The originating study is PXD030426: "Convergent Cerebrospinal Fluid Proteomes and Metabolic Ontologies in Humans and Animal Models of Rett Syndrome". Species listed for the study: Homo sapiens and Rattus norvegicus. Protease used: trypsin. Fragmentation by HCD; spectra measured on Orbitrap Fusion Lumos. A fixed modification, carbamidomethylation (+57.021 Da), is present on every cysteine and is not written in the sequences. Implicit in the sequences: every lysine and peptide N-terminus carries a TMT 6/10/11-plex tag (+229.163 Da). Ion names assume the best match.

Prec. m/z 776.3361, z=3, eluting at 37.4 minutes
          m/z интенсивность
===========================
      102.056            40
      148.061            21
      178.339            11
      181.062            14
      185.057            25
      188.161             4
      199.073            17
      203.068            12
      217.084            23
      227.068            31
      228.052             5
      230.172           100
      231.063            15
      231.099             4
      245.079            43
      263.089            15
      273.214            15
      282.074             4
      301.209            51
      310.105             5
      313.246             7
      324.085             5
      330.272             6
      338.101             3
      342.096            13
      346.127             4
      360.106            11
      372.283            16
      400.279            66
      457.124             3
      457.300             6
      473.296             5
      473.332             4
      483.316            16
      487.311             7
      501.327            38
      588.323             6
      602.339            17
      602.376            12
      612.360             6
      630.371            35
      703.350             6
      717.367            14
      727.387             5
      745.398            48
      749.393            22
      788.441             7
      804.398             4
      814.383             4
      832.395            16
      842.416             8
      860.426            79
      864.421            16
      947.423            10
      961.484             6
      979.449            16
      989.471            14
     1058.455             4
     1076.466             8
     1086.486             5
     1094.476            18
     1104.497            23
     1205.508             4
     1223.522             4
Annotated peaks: y1 +E 148.061, y2 +D 263.089, y4 +KE 749.393, y5 +D 864.421, y6 +D 979.449, y7 +D 1094.476, y8 +E 1223.522, b1 +A 301.209, b2 +V 400.279, b3 +T 501.327, b4 +E 630.371, b5 +D 745.398, b6 +D 860.426, b7 +E 989.471, b8 +D 1104.497, y2-H2O 245.079, y7-H2O 1076.466, y8-H2O 1205.508, b3-H2O 483.316, b4-H2O 612.360, b5-H2O 727.387, b6-H2O 842.416, b8-H2O 1086.486, a1 273.214, a2 372.283, a3 473.332, a4 602.376, internal DD-CO 203.068, internal DD 231.063, internal TE 231.099, internal EDD-H2O 342.096, internal TED 346.127, internal EDD 360.106, internal DK 473.296, internal KE 487.311, internal DDK 588.323, internal DKE 602.339, internal DDDK 703.350, internal DDKE 717.367, Imm-E 102.056, whole tag 230.172
Sequences that fit: {"AVTEDDEDEDDDKEDE": "confident"}
PTMs: only the fixed ones
Molecular formula: C87[13C]8H145N19[15N]2O46
Calculated mass: 2325.9862 Da
Precursor error: +0.1 ppm
Matched intensity: 79%
Measured neutral mass: 2325.986 Da
Peptide ends: one end was not made by the enzyme
Residues whose order the peaks leave open: K13-E14